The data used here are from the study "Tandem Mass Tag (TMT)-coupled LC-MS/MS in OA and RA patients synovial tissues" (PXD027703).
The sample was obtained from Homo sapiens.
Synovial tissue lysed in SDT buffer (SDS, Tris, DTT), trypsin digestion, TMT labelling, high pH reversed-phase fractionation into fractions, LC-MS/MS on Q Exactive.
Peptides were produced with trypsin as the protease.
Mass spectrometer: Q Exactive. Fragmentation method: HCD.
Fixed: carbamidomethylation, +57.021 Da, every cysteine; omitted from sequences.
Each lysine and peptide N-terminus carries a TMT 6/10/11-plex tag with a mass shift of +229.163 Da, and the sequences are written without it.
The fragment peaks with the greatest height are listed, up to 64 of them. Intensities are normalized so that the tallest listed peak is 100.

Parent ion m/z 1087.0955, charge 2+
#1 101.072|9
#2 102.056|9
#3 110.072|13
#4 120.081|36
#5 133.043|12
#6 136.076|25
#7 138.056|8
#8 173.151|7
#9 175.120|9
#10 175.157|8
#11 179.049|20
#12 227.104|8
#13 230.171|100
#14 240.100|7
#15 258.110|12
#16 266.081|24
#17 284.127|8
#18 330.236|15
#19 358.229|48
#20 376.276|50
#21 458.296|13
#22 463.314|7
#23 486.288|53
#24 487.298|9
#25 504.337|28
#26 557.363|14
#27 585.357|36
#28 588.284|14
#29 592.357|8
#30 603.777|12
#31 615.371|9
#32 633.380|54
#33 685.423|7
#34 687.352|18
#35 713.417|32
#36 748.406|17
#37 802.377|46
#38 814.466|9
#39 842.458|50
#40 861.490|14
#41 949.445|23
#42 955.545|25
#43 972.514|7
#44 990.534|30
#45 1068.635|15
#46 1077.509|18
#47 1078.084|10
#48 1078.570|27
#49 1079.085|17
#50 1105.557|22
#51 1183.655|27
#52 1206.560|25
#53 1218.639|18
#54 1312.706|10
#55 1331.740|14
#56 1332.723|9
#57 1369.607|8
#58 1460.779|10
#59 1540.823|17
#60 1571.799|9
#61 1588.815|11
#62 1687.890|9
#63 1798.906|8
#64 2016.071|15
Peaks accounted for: y1 +K = 376.276, y2 +Q = 504.337, y3 +E = 633.380, y4 +D = 748.406, y5 +L = 861.490, y6 +E = 990.534, y7 +D = 1105.557, y8 +L = 1218.639, y9 +L = 1331.740, y10 +E = 1460.779, y11 +Q = 1588.815, y12 +V = 1687.890, b1 +Q = 358.229, b2 +Q = 486.288, b3 +V = 585.357, b4 +Q = 713.417, b5 +E = 842.458, b6 +L = 955.545, b7 +L = 1068.635, b8 +D = 1183.655, b9 +E = 1312.706, b11 +LD = 1540.823, y3-18 = 615.371, y6-18 = 972.514, y11-17 = 1571.799, a1 = 330.236, a2 = 458.296, a3 = 557.363, a4 = 685.423, a5 = 814.466, p-18^2 = 1078.084, p-17^2 = 1078.570, QE-18 internal = 240.100, QE internal = 258.110, imm Q = 101.072, imm E = 102.056, cleaved tag = 230.171
First choice: QQVQELLDELDEQK
Chance of being right: 99%
Mods: only the fixed ones
Calculated mass: 2172.1680 Da
Explained intensity: 67%
Cleavages seen: 13 of 13
Protein match: Epidermal growth factor receptor substrate 15 (EPS15, P42566)
Protein positions: 392-405
Species: Homo sapiens
Order not shown by the fragments: none